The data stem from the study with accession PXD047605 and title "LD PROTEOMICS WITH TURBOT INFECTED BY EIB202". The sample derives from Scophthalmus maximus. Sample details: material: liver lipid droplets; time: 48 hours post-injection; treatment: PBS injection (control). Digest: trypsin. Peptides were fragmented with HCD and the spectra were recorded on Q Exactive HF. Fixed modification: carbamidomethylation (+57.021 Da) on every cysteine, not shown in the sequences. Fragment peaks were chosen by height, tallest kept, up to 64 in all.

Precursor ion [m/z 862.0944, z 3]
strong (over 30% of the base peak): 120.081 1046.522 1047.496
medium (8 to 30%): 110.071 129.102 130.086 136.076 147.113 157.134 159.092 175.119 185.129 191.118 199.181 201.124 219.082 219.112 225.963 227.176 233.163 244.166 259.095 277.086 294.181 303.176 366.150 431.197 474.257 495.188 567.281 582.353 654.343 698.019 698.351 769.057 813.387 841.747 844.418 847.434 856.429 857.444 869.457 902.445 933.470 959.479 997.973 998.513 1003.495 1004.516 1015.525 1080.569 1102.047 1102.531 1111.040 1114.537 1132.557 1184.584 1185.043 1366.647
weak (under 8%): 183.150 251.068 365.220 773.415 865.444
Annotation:
ion	m/z
F immonium	120.081
y1	175.119
y8	1003.495
y7	902.445
prec-NH3+++	856.429
y11	1366.647
y9	1132.557
b2	259.095
y9-H2O	1114.537
PVM(ox)S internal	431.197
y2	303.176
y6	773.415
Best candidate: EEIFGPVM(ox)SVLSFETEEEVLQR
Probability: 90%
PTMs: oxidation on M8 | Elemental formula: C114H178N26O40S | Explained intensity: 22% | Observed mass: 2583.261 Da